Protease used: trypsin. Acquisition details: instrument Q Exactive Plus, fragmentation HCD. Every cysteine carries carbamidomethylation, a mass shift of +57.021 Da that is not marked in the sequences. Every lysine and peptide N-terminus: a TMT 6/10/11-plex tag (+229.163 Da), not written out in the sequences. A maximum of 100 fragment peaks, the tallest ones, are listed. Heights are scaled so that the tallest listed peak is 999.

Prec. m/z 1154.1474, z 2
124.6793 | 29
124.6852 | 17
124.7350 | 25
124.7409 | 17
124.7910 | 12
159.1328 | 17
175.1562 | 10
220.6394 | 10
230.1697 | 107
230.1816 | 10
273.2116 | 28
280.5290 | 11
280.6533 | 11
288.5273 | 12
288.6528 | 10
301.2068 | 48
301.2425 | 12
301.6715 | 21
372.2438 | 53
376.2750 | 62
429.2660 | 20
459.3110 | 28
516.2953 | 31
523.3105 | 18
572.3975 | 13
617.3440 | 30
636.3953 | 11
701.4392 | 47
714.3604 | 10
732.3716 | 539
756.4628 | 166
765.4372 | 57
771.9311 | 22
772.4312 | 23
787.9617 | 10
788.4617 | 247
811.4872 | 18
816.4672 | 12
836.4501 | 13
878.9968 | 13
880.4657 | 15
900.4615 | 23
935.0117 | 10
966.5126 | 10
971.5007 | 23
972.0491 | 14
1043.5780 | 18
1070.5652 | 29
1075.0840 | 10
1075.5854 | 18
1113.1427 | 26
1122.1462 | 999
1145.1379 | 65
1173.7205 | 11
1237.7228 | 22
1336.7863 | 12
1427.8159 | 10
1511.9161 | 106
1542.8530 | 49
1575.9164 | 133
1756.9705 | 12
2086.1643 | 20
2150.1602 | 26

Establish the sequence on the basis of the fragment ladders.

The 2+ precursor at m/z 1154.1474 corresponds to a neutral mass of 2306.280 Da.

The y ions, taken from the C-terminus, build up from water plus a proton (19.018):
y1 376.2750: +357.2572 = K(+229.16)
y2 523.3105: +147.0355 = M(+15.99)
y3 636.3953: +113.0848 = L/I
y4 765.4372: +129.0419 = E
y5 880.4657: +115.0285 = D
y6 1237.7228: +357.2571 = K(+229.16)
y7 1336.7863: +99.0635 = V
y 1575.9164: +239.1301 = a gap (residues unknown)
Spacing between the final y ion and MH+: 731.37 = a gap (residues unknown)

b-ion series, N-terminus onward, starting at 1.007 (a proton):
b1 301.2068: +300.1995 = A with the terminal +229.16
b2 372.2438: +71.0370 = A
b3 429.2660: +57.0222 = G
b4 516.2953: +87.0293 = S
b5 617.3440: +101.0487 = T
b6 732.3716: +115.0276 = D
b8 900.4615: +168.0899 = possibly A + P (order not shown)
b9 971.5007: +71.0392 = A
b10 1070.5652: +99.0645 = V
b11 1427.8159: +357.2507 = K(+229.16)
b12 1542.8530: +115.0371 = D

From these steps alone: AAGSTD<gap 168.0899>AVKDELM[+15.9949]K. L = Leu or Ile.

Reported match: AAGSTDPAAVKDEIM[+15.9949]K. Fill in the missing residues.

PA weighs 168.090, for the gap of 168.0899.
Total: 2306.276 Da calculated, 2306.280 Da from the precursor.

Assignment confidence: almost certain
Peak annotations: intact tag at 230.1697 | a1 at 273.2116 | b1 at 301.2068 | b2 at 372.2438 | y1 at 376.2750 | b3 at 429.2660 | y2-CH4SO at 459.3110 | b4 at 516.2953 | y2 at 523.3105 | y3-CH4SO at 572.3975 | b5 at 617.3440 | y3 at 636.3953 | y4-CH4SO at 701.4392 | b6-H2O at 714.3604 | b6 at 732.3716 | y10-CH4SO^2 at 756.4628 | y4 at 765.4372 | b12^2 at 771.9311 | b12^2 13C at 772.4312 | y10^2 at 788.4617 | int(PAAVKD) at 811.4872 | y5-CH4SO at 816.4672 | b13^2 at 836.4501 | y5 at 880.4657 | b8 at 900.4615 | b15^2 at 966.5126 | b9 at 971.5007 | b10 at 1070.5652 | prec-CH4SO^2 at 1122.1462 | prec-H2O^2 at 1145.1379 | y6-CH4SO at 1173.7205 | y6 at 1237.7228 | y7 at 1336.7863 | b11 at 1427.8159 | y10-CH4SO at 1511.9161 | b12 at 1542.8530 | y10 at 1575.9164